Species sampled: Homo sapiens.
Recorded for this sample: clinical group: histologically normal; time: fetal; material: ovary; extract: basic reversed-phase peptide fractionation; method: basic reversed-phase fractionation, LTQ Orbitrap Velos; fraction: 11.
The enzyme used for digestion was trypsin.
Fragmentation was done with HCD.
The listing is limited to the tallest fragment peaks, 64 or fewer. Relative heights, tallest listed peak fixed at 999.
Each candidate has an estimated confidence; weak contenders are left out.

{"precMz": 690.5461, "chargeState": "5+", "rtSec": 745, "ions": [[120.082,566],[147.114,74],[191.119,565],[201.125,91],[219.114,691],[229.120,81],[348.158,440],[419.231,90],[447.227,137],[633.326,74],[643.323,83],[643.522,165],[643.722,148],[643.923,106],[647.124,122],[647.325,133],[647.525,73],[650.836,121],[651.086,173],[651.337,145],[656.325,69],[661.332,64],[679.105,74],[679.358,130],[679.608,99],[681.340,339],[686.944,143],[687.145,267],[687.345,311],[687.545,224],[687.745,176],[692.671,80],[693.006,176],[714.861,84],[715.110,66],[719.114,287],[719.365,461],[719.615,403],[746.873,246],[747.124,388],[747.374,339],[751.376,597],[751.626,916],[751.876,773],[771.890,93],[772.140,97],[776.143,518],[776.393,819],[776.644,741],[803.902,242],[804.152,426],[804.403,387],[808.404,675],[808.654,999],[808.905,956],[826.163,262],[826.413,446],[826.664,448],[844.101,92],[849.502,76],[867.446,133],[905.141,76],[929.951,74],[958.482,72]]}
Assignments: b_2 (219.114), imm(F) (120.082), a_2 (191.119), b_3 (348.158), p-NH3^5 M+1 (687.345), p-NH3^5 (687.145), p-NH3^5 M+2 (687.545), p-NH3^5 M+3 (687.745), p-H2O^5 (686.944), b_4 (447.227), y_24^3 (867.446), a_4 (419.231), y_8 (849.502), y_25^3 (905.141), y_1 (147.114), y_26^3 (958.482)
Best candidate: FAEVEC[Carbamidomethyl]LAESHQHLSKESM[Oxidation]AGNKPANAVLHK (fairly confident)
Mods: carbamidomethylation on C6 and oxidation on M19
Calculated monoisotopic mass: 3447.6664 Da
Precursor error: +8.0 ppm
Species: Homo sapiens
Precursor neutral mass: 3447.694 Da
Order taken from the database: F1-A2, A8-K23, P24-H30